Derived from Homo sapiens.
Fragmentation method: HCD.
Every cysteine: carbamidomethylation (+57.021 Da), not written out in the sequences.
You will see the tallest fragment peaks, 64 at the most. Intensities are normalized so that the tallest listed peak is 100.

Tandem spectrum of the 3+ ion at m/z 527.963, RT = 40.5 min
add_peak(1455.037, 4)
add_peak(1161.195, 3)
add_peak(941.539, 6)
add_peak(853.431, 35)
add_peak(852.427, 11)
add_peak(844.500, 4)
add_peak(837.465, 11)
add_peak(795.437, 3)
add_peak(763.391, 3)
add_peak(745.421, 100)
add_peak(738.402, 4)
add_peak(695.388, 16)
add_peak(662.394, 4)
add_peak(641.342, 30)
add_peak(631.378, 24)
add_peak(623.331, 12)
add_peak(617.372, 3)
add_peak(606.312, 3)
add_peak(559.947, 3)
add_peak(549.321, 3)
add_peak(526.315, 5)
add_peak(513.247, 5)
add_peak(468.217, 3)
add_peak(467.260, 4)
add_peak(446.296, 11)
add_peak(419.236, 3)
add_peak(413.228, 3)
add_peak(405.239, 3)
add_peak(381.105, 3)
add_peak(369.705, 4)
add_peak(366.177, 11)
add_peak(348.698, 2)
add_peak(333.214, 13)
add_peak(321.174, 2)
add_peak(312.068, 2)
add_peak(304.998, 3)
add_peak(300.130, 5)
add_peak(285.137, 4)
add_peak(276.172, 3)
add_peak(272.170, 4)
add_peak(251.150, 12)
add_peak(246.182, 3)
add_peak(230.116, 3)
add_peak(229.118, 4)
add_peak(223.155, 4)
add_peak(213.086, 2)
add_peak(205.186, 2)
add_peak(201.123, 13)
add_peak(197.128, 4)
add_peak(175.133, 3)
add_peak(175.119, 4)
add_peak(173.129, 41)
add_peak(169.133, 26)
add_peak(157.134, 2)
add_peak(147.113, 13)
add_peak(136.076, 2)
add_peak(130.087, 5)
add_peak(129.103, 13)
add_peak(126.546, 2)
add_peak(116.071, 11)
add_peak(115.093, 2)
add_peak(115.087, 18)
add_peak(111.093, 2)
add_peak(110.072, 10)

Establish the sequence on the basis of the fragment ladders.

A precursor at m/z 527.963 with charge 3+ means a neutral mass of 1580.867 Da.

Reading the y ions from the C-terminus, with water plus a proton (19.018) as the start:
y1 147.113: +128.095 = K
y2 246.182: +99.069 = V
y3 333.214: +87.032 = S
y4 446.296: +113.082 = L/I
y6 631.378: +185.082 = a gap (could be A + N, or G + Q, in either order)
y7 745.421: +114.043 = N
y8 844.500: +99.079 = V
y9 941.539: +97.039 = P
From the last y ion up to MH+: 640.34 = residues not identified by this step

b ladder as read from the N-terminus, with a proton (1.007) as the base:
b2 276.172: +275.165 = a gap (could be F + K, in either order)
b3 413.228: +137.056 = H
b4 526.315: +113.087 = L/I
b5 641.342: +115.027 = D
b6 738.402: +97.060 = P
b7 837.465: +99.063 = V

These singly charged ions give only part of the sequence: [gap 275.165]HLDPVN[gap 185.082]LSVK. Any L could be I.

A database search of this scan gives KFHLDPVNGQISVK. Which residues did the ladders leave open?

- KF: calculated 275.163, observed 275.165
- GQ: calculated 185.080, observed 185.082
Whole peptide: calculated 1580.867 Da, measured 1580.867.

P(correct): 0.99
Fragment matches: {"147.113": "y1", "246.182": "y2", "333.214": "y3", "446.296": "y4", "631.378": "y6", "745.421": "y7", "844.500": "y8", "941.539": "y9", "276.172": "b2", "413.228": "b3", "526.315": "b4", "641.342": "b5", "321.174": "b5++", "738.402": "b6", "369.705": "b6++", "837.465": "b7", "419.236": "b7++", "129.103": "y1-H2O", "130.087": "y1-NH3", "623.331": "b5-H2O", "169.133": "internal PV-CO", "173.129": "internal IS-CO", "197.128": "internal PV", "201.123": "internal IS", "213.086": "internal DP", "223.155": "internal HL-CO", "229.118": "internal LD", "251.150": "internal HL", "285.137": "internal FH", "300.130": "internal NGQ", "366.177": "internal HLD", "513.247": "internal FHLD", "110.072": "imm(H)"}